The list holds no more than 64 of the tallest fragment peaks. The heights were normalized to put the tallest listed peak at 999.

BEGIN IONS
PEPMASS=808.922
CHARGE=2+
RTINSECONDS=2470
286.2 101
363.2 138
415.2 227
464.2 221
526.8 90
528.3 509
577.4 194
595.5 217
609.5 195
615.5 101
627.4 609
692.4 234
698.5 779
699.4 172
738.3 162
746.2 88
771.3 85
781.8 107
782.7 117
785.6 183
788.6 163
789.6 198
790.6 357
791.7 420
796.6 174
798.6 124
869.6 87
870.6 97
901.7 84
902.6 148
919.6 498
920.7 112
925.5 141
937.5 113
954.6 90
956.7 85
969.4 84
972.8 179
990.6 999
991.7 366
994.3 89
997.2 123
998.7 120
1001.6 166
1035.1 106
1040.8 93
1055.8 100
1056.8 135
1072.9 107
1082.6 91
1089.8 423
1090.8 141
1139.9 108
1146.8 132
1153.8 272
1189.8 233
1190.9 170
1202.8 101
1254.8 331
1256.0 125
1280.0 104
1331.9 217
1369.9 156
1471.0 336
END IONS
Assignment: [Carbamidomethyl]-DIEIVAINDLTDTK (moderate)
Neutral mass: 1615.829 Da
Ions assigned: 363.2 [y3], 464.2 [y4], 577.4 [y5], 692.4 [y6], 919.6 [y8], 990.6 [y9], 1089.8 [y10], 1202.8 [y11], 1331.9 [y12], 286.2 [b2], 415.2 [b3], 528.3 [b4], 627.4 [b5], 698.5 [b6], 925.5 [b8], 1040.8 [b9], 1153.8 [b10], 1254.8 [b11], 1369.9 [b12], 1471.0 [b13], 902.6 [y8-17], 609.5 [b5-18], 699.4 [b6+i], 920.7 [y8+i], 991.7 [y9+i], 1090.8 [y10+i], 1256.0 [b11+i]

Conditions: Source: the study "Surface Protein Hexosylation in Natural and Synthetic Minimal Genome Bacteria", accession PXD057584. The study's record names Mycoplasmoides genitalium G37 and Mycoplasma mycoides subsp. capri str. GM12. Conditions of this sample: strain: JCVI-Syn3A; material: membrane-enriched cell fraction; genotype: synthetic minimal genome; medium: SP4 medium with 3 mg/mL maltose; time: stationary phase; extract: trypsin/Lys-C digest, C18 cleanup. Digestion protease: trypsin. MS instrument: LTQ Orbitrap Velos Pro. Fragments were measured at unit resolution, so match them within 0.5 m/z.